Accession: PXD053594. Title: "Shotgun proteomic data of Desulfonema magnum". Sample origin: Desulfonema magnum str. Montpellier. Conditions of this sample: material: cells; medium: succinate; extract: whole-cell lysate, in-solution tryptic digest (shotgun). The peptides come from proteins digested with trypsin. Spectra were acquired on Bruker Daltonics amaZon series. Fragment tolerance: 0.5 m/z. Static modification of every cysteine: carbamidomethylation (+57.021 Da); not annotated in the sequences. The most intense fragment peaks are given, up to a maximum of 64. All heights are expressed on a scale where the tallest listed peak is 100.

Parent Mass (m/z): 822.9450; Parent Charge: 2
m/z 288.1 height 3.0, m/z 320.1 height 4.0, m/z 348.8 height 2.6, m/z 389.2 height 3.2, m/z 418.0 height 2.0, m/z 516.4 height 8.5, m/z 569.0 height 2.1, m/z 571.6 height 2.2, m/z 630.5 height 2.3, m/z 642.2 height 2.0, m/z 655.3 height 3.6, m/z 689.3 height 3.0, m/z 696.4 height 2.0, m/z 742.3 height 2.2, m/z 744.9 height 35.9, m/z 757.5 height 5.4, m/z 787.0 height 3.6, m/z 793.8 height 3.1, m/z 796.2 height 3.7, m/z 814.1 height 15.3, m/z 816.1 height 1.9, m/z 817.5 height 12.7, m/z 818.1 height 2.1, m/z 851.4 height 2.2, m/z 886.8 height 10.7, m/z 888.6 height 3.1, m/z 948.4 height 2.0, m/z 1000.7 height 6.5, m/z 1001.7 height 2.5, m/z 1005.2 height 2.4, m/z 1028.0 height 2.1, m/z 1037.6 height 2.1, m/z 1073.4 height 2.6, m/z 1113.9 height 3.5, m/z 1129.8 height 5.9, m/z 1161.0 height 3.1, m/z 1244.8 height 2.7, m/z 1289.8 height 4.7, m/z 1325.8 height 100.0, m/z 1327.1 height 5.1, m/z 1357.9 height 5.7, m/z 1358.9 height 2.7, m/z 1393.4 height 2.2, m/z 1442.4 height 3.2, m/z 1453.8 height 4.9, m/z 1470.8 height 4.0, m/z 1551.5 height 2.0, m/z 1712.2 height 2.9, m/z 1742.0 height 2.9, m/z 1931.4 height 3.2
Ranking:
  GVYPDLNELQDLIR | high
Molecular formula: C73H117N19O24
Error: +14.3 ppm
Matched intensity: 67%
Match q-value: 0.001
Source protein: Indolepyruvate oxidoreductase subunit IorB (dnm_055670, A0A975BPZ4)
Position in protein: 109-122
Organism: Desulfonema magnum
Residues whose order the peaks leave open: G1-V2, P4-D5, L9-Q10, I13-R14
Fragment annotation: [(389.2, "a4"), (516.4, "y4"), (744.9, "y12^2"), (757.5, "y6"), (814.1, "prec-H2O^2"), (886.8, "y7"), (888.6, "b8"), (1000.7, "y8"), (1113.9, "y9"), (1129.8, "b10"), (1244.8, "b11"), (1325.8, "y11"), (1357.9, "b12"), (1358.9, "b12 isotope"), (1453.8, "b13-NH3")]